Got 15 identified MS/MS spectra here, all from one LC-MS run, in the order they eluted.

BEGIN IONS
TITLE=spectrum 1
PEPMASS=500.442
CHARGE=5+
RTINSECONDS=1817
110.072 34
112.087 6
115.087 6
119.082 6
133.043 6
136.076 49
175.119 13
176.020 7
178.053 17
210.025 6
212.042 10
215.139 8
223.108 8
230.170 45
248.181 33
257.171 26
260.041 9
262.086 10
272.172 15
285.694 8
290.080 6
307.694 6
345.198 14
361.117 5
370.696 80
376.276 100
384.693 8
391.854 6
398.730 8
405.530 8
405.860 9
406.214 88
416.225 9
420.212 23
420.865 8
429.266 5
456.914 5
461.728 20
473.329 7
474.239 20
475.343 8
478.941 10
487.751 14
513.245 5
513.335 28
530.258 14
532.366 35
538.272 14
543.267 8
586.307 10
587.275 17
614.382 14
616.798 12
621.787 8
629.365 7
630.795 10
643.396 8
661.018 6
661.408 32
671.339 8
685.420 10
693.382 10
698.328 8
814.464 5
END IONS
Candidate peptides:
1. (tmt)-DEYERHNSYTC(cam)EATHK(tmt) | 0.99
Assignments:
376.28  y1
136.08  immonium Y
230.17  cleaved tag
110.07  immonium H
513.34  y2
257.17  y2++
474.24  b2
461.73  b5++
587.28  b7++
345.20  b1
538.27  y7++
530.26  b6++
614.38  y3
487.75  y6++
630.80  b8++
685.42  y4
262.09  int. TC(cam)
621.79  b8-H2O++
398.73  y5-H2O++
420.87  b8+++
133.04  immonium C(cam)
307.69  y3++
391.85  b7+++
112.09  immonium R-NH3
290.08  int. C(cam)E
814.46  y5
361.12  int. C(cam)EA

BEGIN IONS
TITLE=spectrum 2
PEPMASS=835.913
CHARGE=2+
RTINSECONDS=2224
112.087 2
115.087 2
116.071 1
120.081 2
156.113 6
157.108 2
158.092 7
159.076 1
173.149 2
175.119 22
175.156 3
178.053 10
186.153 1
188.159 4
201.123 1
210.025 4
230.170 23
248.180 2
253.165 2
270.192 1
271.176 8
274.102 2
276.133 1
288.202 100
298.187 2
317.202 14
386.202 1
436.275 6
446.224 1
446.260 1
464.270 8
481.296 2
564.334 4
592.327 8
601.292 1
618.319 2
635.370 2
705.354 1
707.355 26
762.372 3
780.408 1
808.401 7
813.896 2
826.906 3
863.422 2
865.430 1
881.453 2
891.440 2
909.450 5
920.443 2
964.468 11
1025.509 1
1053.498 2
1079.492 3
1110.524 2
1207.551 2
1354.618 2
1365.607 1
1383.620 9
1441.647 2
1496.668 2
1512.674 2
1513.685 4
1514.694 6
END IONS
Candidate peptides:
1. (tmt)-SFQDTTGSGTGDLR | 0.99
Assignments:
288.20  y2
707.36  b4
230.17  cleaved tag
175.12  y1
317.20  b1
964.47  y10
1383.62  b12
592.33  b3
271.18  y2-NH3
464.27  b2
158.09  y1-NH3
808.40  b5
436.28  a2
909.45  b6
564.33  a3
826.91  precursor-H2O++
762.37  y8
1079.49  y11
863.42  y9
1354.62  y13
1053.50  b8
274.10  int. TGD
112.09  immonium R-NH3
1207.55  y12
157.11  y1-H2O
618.32  y6
881.45  a6
120.08  immonium F
891.44  b6-H2O
1110.52  b9
270.19  y2-H2O
446.26  b2-H2O
1365.61  b12-H2O
705.35  y7
159.08  int. TG
1025.51  a8
780.41  a5
601.29  y6-NH3
386.20  y3-NH3
276.13  int. FQ

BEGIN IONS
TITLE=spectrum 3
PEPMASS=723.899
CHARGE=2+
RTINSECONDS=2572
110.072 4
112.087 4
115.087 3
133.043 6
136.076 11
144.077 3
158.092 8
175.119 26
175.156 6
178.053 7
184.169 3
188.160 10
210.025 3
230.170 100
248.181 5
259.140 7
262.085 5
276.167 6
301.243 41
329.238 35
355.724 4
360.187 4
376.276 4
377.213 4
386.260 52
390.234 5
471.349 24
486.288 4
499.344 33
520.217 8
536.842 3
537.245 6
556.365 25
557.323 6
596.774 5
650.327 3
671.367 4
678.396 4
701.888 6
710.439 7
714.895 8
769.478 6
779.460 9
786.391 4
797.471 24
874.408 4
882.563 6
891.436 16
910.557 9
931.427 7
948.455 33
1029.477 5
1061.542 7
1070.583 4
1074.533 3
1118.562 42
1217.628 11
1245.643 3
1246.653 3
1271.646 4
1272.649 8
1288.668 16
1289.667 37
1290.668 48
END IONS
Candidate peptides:
1. (tmt)-VGIGPGSIC(cam)TTR | 0.99
Assignments:
230.17  cleaved tag
386.26  b2
1118.56  y11
301.24  a1
329.24  b1
948.46  y9
499.34  b3
175.12  y1
556.37  b4
471.35  a3
797.47  b7
891.44  y8
910.56  b8
779.46  b7-H2O
520.22  y4-NH3
714.90  precursor-H2O++
158.09  y1-NH3
259.14  y2-NH3
931.43  y9-NH3
710.44  b6
1061.54  y10
769.48  a7
276.17  y2
882.56  a8
537.25  y4
133.04  immonium C(cam)
262.09  int. C(cam)T
377.21  y3
360.19  y3-NH3
1070.58  b9
874.41  y8-NH3
112.09  immonium R-NH3
650.33  y5

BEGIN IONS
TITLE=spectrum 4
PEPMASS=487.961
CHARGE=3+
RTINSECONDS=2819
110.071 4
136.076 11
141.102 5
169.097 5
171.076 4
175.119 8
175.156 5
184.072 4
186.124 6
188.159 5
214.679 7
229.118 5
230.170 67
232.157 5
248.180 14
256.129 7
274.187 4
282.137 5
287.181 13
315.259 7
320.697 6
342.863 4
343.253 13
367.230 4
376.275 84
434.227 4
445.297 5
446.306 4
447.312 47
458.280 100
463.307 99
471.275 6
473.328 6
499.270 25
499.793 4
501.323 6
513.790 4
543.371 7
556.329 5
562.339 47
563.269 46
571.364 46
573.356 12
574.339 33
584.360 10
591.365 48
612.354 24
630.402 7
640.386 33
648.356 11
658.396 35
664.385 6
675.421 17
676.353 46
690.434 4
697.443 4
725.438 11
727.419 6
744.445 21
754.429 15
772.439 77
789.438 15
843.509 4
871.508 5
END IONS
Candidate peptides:
1. (tmt)-LDLSNVQSK(tmt) | 0.99
Protein match: Microtubule-associated protein tau (MAPT, P10636)
Organism: Homo sapiens
Assignments:
458.28  b2
463.31  y2
376.28  y1
772.44  b5
230.17  cleaved tag
591.37  y3
571.36  b3
658.40  b4
574.34  y3-NH3
640.39  b4-H2O
744.45  a5
754.43  b5-H2O
287.18  y3-H2O++
343.25  b1
573.36  y3-H2O
630.40  a4
543.37  a3
315.26  a1
229.12  int. DL
232.16  y2++
871.51  b6
445.30  y2-H2O
690.43  y4
843.51  a6

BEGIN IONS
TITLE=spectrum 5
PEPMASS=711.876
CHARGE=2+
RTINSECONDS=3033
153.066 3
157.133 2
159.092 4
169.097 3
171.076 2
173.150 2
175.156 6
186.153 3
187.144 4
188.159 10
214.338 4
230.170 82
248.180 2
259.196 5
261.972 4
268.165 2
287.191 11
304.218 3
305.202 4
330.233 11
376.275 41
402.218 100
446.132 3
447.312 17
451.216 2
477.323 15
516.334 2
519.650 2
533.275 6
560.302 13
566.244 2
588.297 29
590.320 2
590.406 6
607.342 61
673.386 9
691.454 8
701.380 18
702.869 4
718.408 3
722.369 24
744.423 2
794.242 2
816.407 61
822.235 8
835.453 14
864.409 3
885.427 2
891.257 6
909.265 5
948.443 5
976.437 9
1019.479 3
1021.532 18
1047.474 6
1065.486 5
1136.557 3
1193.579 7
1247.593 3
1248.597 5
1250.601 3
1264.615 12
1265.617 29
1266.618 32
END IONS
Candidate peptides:
1. (tmt)-GDWLDC(cam)AK(tmt) | 0.99
Assignments:
402.22  b2
230.17  cleaved tag
607.34  y3
816.41  b5
376.28  y1
588.30  b3
722.37  y4
1021.53  y6
701.38  b4
447.31  y2
835.45  y5
560.30  a3
287.19  b1
673.39  a4
976.44  b6
1047.47  b7
948.44  a6
259.20  a1
702.87  precursor-H2O++
159.09  immonium W
1019.48  a7
1136.56  y7
590.32  y3-NH3

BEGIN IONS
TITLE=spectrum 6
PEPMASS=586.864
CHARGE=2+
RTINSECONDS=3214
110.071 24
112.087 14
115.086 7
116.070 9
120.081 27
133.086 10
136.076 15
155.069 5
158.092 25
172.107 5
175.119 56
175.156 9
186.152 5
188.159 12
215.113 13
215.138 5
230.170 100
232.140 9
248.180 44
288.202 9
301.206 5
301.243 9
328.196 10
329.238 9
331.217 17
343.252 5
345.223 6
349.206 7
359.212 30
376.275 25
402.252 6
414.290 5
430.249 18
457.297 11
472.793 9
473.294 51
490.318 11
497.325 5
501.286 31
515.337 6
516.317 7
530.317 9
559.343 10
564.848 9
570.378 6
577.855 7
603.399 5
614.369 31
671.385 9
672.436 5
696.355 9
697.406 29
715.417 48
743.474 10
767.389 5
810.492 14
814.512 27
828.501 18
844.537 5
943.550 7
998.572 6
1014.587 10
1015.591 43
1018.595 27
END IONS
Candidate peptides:
1. (tmt)-EAALTLLGR | 0.99
Assignments:
230.17  cleaved tag
175.12  y1
473.29  a3
715.42  b5
614.37  b4
501.29  b3
359.21  b1
697.41  b5-H2O
814.51  y8
158.09  y1-NH3
430.25  b2
828.50  b6
331.22  a1
810.49  b6-H2O
112.09  immonium R-NH3
215.11  y2-NH3
328.20  y3-NH3
743.47  y7
232.14  y2
577.86  precursor-H2O++
402.25  a2
345.22  y3
215.14  int. LT
672.44  y6

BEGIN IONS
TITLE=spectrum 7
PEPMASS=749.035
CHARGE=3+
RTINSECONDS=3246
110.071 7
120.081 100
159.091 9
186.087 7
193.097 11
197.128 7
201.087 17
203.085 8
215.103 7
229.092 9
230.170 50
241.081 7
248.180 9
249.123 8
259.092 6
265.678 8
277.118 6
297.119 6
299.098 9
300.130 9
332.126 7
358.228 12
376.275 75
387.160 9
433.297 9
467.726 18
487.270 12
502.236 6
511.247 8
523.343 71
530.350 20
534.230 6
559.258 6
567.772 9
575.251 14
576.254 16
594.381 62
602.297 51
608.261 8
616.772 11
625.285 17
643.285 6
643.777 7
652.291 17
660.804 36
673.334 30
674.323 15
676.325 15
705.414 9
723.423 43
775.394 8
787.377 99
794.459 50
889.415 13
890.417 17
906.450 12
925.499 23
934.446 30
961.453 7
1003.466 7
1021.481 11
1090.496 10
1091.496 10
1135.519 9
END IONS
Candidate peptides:
1. (tmt)-QEDANFSNNAMAEAFK(tmt) | 0.99
Assignments:
120.08  immonium F
787.38  b5
376.28  y1
523.34  y2
594.38  y3
602.30  b3
230.17  cleaved tag
794.46  y5
723.42  y4
934.45  b6
673.33  b4
925.50  y6
201.09  int. AE
906.45  a6
487.27  b2
358.23  b1
1021.48  b7
1135.52  b8
300.13  int. NNA
705.41  y4-H2O
229.09  int. NN
387.16  int. SNNA
203.09  int. AM
1003.47  b7-H2O
186.09  int. AN
332.13  int. MAE

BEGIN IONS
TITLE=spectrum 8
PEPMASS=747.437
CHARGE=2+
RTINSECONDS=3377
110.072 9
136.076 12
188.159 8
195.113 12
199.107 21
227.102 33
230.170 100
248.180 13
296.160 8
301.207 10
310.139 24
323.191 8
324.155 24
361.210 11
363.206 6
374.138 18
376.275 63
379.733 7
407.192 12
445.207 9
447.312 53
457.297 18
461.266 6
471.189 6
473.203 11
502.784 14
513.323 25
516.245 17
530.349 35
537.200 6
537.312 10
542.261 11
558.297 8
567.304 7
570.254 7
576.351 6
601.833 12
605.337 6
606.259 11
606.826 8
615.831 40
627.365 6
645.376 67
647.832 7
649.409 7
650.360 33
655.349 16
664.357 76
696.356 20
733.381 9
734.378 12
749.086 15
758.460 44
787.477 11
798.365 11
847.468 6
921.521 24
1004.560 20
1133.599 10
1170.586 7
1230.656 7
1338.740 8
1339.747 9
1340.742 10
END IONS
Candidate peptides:
1. (tmt)-MLEEISSVK(tmt) | 0.90
Assignments:
230.17  cleaved tag
376.28  y1
361.21  b1
649.41  y4

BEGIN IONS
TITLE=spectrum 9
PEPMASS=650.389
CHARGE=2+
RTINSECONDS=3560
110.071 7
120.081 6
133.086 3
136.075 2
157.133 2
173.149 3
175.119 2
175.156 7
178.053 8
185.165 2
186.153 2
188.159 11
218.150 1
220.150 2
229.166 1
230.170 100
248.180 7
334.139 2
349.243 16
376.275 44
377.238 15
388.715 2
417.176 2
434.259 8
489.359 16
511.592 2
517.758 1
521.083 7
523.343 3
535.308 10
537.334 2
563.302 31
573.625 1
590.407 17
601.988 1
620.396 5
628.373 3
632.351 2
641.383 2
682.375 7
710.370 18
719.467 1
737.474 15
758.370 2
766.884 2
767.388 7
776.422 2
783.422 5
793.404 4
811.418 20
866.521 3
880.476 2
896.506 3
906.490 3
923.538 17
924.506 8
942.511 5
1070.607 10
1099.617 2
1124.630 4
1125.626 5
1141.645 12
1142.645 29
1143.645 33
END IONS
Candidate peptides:
1. (tmt)-FGEFTLK(tmt) | 0.99
Assignments:
230.17  cleaved tag
376.28  y1
563.30  b3
811.42  b5
710.37  b4
923.54  y6
590.41  y3
489.36  y2
349.24  a1
377.24  b1
737.47  y4
535.31  a3
434.26  b2
924.51  b6
682.38  a4
120.08  immonium F
783.42  a5
793.40  b5-H2O
896.51  a6
906.49  b6-H2O
866.52  y5
641.38  precursor-H2O++
334.14  int. GEF
719.47  y4-H2O

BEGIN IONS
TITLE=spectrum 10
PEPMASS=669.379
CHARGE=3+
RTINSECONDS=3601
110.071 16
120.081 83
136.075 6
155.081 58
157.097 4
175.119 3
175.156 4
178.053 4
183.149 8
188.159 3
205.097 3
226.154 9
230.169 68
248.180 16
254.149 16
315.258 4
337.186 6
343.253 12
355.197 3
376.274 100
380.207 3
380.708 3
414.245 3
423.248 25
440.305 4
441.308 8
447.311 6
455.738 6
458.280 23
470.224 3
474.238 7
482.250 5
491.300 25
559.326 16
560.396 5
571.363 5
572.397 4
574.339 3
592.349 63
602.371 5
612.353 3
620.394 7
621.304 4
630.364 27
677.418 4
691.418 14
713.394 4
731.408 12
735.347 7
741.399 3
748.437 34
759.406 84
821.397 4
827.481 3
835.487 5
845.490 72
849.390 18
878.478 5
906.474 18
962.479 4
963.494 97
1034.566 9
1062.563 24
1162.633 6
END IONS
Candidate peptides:
1. (tmt)-LDTAEFGVVPGVTDK(tmt) | 0.99
Assignments:
376.27  y1
963.49  b7
759.41  b5
120.08  immonium F
845.49  y6
230.17  cleaved tag
592.35  y3
155.08  int. PG
748.44  y5
630.36  b4
491.30  y2
423.25  y6++
1062.56  b8
458.28  b2
906.47  b6
559.33  b3
254.15  int. VPG
691.42  y4
343.25  b1
731.41  y5-NH3
1034.57  a8
878.48  a6
602.37  a4
315.26  a1
157.10  int. GV
205.10  int. FG
612.35  b4-H2O
470.22  int. PGVTD
355.20  int. PGVT
827.48  y6-H2O
414.25  y6-H2O++
574.34  y3-H2O
741.40  b5-H2O

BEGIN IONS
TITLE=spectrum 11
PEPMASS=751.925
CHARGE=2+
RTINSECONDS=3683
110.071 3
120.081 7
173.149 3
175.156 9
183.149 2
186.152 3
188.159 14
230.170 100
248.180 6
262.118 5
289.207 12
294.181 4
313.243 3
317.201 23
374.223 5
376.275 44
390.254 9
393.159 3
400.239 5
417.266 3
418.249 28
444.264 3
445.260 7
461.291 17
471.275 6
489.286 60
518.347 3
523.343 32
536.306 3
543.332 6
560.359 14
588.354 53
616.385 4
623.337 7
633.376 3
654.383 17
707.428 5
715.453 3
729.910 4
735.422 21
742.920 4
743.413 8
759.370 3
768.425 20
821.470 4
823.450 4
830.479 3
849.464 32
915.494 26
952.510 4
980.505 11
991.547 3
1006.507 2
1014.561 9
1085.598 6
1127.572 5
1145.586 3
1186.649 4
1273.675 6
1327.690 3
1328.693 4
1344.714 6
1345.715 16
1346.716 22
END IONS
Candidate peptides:
1. (tmt)-STAVFNMFK(tmt) | 0.99
Assignments:
230.17  cleaved tag
489.29  b3
588.35  b4
376.28  y1
849.46  b6
523.34  y2
418.25  b2
915.49  y5
317.20  b1
735.42  b5
768.43  y4
654.38  y3
461.29  a3
560.36  a4
289.21  a1
980.51  b7
390.25  a2
1014.56  y6
743.41  precursor-NH3++
120.08  immonium F
1085.60  y7
471.28  b3-H2O
262.12  int. FN
707.43  a5
1127.57  b8
400.24  b2-H2O
1186.65  y8
821.47  a6
742.92  precursor-H2O++
952.51  a7
393.16  int. FNM

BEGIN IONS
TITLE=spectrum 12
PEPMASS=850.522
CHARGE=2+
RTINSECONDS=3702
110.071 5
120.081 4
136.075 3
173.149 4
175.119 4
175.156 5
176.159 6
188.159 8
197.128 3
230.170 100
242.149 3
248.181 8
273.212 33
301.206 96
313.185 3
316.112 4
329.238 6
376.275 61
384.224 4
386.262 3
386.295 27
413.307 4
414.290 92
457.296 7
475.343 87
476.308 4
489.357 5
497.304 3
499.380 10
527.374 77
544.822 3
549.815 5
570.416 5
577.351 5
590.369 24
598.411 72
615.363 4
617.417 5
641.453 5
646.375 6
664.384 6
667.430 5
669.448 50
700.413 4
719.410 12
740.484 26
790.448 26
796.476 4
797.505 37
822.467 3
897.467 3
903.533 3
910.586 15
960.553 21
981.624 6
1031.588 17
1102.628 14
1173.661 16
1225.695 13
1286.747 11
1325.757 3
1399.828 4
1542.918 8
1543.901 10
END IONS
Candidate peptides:
1. (tmt)-AILAAAGIAEDVK(tmt) | 0.99
Assignments:
230.17  cleaved tag
301.21  b1
414.29  b2
475.34  y2
527.37  b3
598.41  b4
376.28  y1
669.45  b5
797.51  b7
273.21  a1
386.30  a2
790.45  y5
740.48  b6
590.37  y3
960.55  y7
1031.59  y8
1173.66  y10
910.59  b8
1102.63  y9
1225.70  b11
719.41  y4
1286.75  y11
499.38  a3
981.62  b9
570.42  a4
641.45  a5
700.41  y12++
1399.83  y12
316.11  int. AED
903.53  y6
313.19  int. AAGI
242.15  int. AGI

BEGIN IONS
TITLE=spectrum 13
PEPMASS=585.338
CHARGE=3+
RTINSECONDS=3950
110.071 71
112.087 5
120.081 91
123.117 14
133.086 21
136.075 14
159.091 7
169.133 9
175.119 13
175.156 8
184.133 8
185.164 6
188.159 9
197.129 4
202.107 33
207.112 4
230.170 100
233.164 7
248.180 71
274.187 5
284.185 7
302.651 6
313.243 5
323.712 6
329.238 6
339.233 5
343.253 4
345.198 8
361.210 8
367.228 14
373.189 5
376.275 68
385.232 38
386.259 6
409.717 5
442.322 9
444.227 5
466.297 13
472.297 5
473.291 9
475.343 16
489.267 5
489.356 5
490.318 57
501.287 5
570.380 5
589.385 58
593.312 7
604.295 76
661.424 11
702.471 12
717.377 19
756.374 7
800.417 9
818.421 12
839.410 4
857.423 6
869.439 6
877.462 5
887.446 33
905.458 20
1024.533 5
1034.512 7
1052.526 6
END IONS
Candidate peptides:
1. (tmt)-MQDLTSFIVNK(tmt) | 0.99
Assignments:
230.17  cleaved tag
120.08  immonium F
604.30  b3
376.28  y1
589.39  y3
490.32  y2
887.45  b6-H2O
905.46  b6
717.38  b4
818.42  b5
702.47  y4
473.29  y2-NH3
800.42  b5-H2O
361.21  b1
1034.51  b7-H2O
1052.53  b7
489.27  b2
877.46  a6
1024.53  a7

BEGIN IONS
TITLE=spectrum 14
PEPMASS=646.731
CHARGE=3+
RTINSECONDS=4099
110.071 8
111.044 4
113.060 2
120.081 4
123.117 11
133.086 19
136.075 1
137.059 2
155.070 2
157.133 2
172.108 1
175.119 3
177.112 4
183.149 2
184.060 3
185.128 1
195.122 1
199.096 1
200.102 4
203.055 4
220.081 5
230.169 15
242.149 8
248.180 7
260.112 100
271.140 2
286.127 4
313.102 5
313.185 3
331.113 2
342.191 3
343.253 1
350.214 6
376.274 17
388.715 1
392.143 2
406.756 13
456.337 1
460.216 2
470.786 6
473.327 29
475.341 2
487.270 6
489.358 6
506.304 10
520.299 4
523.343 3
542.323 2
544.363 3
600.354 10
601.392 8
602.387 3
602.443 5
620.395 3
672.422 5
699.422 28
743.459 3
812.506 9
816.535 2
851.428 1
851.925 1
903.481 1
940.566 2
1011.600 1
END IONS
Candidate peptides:
1. (tmt)-AADIVLQAAIAAGAPK(tmt) | 0.99
Assignments:
473.33  y2
699.42  b5
376.27  y1
230.17  cleaved tag
600.35  b4
812.51  b6
487.27  b3
672.42  y5
200.10  int. AAG
743.46  y6
544.36  y3
313.19  int. LQA
940.57  b7
271.14  int. QAA
1011.60  b8

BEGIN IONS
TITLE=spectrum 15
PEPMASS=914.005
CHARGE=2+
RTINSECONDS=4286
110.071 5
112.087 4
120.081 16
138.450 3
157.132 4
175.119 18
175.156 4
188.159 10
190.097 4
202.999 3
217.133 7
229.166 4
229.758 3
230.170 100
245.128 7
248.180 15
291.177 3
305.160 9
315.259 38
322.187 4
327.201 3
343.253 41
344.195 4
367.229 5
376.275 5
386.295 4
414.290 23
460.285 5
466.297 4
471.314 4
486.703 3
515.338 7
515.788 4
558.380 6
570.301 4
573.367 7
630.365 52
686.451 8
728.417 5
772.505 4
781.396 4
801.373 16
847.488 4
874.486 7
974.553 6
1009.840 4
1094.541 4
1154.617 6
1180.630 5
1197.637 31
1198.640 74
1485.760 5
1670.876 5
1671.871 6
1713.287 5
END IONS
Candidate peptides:
1. (tmt)-IATDPFVGNLTFFR | 0.99
Assignments:
230.17  cleaved tag
630.37  b4
343.25  b1
315.26  a1
1197.64  y10
414.29  b2
175.12  y1
120.08  immonium F
305.16  y2-NH3
874.49  b6
245.13  int. PF
217.13  int. PF-CO
515.34  b3
344.20  int. PFV
112.09  immonium R-NH3
386.30  a2
570.30  y4
322.19  y2

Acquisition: The peptides come from proteins digested with trypsin.